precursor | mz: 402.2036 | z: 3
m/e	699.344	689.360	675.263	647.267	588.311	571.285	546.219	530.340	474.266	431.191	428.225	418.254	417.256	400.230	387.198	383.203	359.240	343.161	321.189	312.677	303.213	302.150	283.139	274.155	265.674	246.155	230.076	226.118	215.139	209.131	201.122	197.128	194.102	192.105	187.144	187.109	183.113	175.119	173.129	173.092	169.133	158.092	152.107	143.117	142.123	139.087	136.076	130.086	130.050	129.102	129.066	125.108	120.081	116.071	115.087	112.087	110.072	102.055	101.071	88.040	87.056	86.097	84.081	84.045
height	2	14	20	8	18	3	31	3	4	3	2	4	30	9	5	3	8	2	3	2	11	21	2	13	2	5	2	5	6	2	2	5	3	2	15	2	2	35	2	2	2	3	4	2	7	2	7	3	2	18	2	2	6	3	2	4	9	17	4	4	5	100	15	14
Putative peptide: EWEETLNKR (confidence 0.90)
PTMs: none | Elemental formula: C52H81N15O18 | Precursor error: +0.5 ppm | Explained intensity: 61% | Measured neutral mass: 1203.589 Da | Termini: one end was not made by the enzyme
Annotation: y_1 +R at 175.12, y_2 +K at 303.21, y_3 +N at 417.26, y_3^2+ at 209.13, y_4 +L at 530.34, y_4^2+ at 265.67, b_5 at 675.26, y_1-NH3 at 158.09, y_3-NH3 at 400.23, a_1 at 102.06, a_5 at 647.27, internal-TL-CO at 187.14, internal-TL-H2O at 197.13, internal-TL at 215.14, internal-WEET at 546.22, E-H2O immonium at 84.05, K-NH3 immonium at 84.08, L/I immonium at 86.10, N immonium at 87.06, R-NH3 immonium at 112.09

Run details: Proteolysis was carried out with trypsin. MS/MS on Q Exactive, fragmentation by HCD.